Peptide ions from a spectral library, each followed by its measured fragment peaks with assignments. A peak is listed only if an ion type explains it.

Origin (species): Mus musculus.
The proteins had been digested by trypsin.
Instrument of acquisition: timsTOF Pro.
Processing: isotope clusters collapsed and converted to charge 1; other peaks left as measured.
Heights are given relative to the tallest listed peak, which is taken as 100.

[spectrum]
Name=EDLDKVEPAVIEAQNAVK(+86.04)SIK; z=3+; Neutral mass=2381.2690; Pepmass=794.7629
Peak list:
347.233 | 54 y3,
548.783 | 35 b10^2,
561.360 | 66 y4,
696.351 | 50 b13-H2O^2,
769.397 | 34 b14^2,
845.508 | 90 y7,
861.938 | 33 b16^2,
973.574 | 70 y8,
1096.549 | 88 b10,
1173.655 | 29 y10,
1209.642 | 86 b11,
1338.677 | 71 b12,
1651.820 | 26 b15,
1821.929 | 34 b17,
2036.060 | 100 b18,
2123.104 | 27 b19,
2219.149 | 58 b20-NH3,
2236.169 | 54 b20
Probability correct: 0.85